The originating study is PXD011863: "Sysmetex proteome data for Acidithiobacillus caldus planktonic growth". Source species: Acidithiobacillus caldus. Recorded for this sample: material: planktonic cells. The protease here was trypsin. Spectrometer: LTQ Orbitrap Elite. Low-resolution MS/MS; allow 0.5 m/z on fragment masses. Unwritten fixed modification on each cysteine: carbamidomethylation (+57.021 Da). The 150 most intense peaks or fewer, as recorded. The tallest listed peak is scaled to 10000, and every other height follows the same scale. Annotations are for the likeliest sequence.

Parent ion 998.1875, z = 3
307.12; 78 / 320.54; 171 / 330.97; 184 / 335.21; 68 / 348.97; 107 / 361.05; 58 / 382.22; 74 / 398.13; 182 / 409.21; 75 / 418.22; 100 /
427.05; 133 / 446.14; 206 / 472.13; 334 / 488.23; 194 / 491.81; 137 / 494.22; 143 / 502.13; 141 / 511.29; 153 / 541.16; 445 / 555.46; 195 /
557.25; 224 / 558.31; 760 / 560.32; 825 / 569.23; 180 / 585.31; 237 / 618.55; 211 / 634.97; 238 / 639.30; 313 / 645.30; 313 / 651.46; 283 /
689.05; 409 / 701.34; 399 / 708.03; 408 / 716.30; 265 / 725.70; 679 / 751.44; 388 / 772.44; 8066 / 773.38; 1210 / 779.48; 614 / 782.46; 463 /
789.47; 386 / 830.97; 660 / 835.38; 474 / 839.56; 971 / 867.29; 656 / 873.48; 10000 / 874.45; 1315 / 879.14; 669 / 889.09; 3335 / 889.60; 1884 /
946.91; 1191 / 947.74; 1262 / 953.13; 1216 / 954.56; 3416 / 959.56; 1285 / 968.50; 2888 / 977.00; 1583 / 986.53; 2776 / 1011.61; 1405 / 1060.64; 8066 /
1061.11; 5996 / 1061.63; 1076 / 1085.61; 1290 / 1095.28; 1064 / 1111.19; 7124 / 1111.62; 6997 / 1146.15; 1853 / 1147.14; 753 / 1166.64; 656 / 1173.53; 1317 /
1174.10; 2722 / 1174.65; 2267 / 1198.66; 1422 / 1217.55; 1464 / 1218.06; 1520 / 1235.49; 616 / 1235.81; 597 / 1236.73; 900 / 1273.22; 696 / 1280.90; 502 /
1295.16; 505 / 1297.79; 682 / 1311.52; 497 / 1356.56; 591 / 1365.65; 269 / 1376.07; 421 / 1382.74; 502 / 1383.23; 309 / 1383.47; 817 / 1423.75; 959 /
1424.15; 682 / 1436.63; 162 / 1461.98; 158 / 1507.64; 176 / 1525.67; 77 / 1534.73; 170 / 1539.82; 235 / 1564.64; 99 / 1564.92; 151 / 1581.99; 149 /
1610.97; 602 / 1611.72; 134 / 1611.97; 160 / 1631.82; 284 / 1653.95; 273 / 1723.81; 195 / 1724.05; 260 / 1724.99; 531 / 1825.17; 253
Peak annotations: 560.32: y5; 772.44: y7; 873.48: y8; 986.53: y9; 1085.61: y10; 879.14: y17^2+; 1236.73: b12; 725.70: b15^2+; 1564.92: b16; 839.56: b17^2+; 889.09: b18^2+; 954.56: b19^2+; 1060.64: b21^2+; 1111.19: b22^2+; 1217.55: b24^2+; 968.50: y9-18; 1198.66: y11-18; 1297.79: y12-18; 1423.75: y27-18^2+; 773.38: y7 isotope; 874.45: y8 isotope
Hits: {"AGLEVRDVPEAVAAADLVMVLTPDEGQAR": 0.90}
Monoisotopic mass: 2991.5335 Da
Backbone bonds with an ion: 10 of 28
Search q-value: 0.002
Organism: Acidithiobacillus caldus